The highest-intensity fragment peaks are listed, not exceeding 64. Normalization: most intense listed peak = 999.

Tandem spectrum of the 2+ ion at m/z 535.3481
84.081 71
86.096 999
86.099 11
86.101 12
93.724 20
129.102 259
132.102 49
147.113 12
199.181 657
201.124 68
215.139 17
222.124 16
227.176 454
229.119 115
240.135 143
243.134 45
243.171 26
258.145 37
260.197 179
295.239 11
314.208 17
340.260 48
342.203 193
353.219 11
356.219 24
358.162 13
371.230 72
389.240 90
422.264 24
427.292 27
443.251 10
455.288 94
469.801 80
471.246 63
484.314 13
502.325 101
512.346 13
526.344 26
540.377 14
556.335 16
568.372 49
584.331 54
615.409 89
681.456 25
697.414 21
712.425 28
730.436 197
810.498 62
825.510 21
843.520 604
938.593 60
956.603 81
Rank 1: LLLDILEKL
Posterior probability: 0.95
Other contenders: LLLDILKEI (prob. 0.05)
More than one sequence is compatible with the scan.
Mass error: +2.1 ppm
Cleavages seen: 8 of 8
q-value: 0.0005
Source protein: Protein diaphanous homolog 3 (DIAPH3, Q9NSV4)
Protein's organism: Homo sapiens
Neutral mass: 1068.682 Da
Order taken from the database: none
Fragment annotation (top candidate):
ion	m/z
y1	132.102
y2	260.197
y3	389.240
y4	502.325
y5	615.409
y6	730.436
y7	843.520
y7++	422.264
y8	956.603
b2	227.176
b3	340.260
b4	455.288
b5	568.372
b6	681.456
b7	810.498
b8	938.593
b8++	469.801
y2-NH3	243.171
y3-H2O	371.230
y4-H2O	484.314
y6-H2O	712.425
y7-H2O	825.510
a2	199.181
a4	427.292
a5	540.377
precursor-H2O++	526.344
int(LD-CO)	201.124
int(LE-CO)	215.139
int(LD)	229.119
int(EK-H2O)	240.135
int(LE)	243.134
int(EK)	258.145
int(LLD)	342.203
int(ILE)	356.219
int(DILE)	471.246
immonium K-NH3	84.081
immonium L/I	86.096

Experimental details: The analysed material came from Homo sapiens. Conditions of this sample: run type: fraction series; strain: SK-N-MC expressing HLA-A*02:01; material: cells; health: Ewing sarcoma; treatment: interferon gamma; dose: 100 IU/mL; time: 24 h; extract: HLA class I peptides (bb7.2 immunoprecipitation); fraction: 6. Peptides analyzed as is, no protease digest. Instrument used: Orbitrap Fusion. Fragmentation used: HCD.